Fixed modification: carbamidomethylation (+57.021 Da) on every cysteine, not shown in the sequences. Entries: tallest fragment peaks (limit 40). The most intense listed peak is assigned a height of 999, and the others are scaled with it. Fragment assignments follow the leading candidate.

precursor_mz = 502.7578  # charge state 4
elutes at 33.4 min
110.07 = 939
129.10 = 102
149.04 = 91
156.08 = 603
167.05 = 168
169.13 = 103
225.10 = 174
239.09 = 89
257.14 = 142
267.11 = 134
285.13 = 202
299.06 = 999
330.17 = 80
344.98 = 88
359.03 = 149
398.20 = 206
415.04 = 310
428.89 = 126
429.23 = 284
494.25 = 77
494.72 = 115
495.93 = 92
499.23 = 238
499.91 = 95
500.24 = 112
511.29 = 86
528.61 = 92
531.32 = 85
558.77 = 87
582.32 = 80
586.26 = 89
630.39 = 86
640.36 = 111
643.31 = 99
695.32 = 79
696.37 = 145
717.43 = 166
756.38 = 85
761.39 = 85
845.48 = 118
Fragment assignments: y1 +H = 156.08 | y3 +IE = 398.20 | y4 +I = 511.29 | y5 +A = 582.32 | y6 +N = 696.37 | y11(3+) = 429.23 | b2 +HF = 285.13 | b4 +VD = 499.23 | b5 +S = 586.26 | b8(2+) +HHQ = 494.72 | b9(2+) +K = 558.77 | b13(3+) = 499.91 | y2-H2O = 267.11 | a2 = 257.14 | int SH = 225.10 | immonium H = 110.07
Likeliest peptide: HFVDSHHQKPVNAIIEH 0.99
Theoretical neutral mass: 2007.0075 Da; Matched intensity: 50%; Cleavages seen: 11 of 16; Organism: Homo sapiens; Neutral mass: 2007.002 Da; Residues whose order the peaks leave open: H1-F2, V3-D4, H7-Q8, P10-V11, I15-E16

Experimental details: Taxon: Homo sapiens. The spectra were recorded with HCD fragmentation.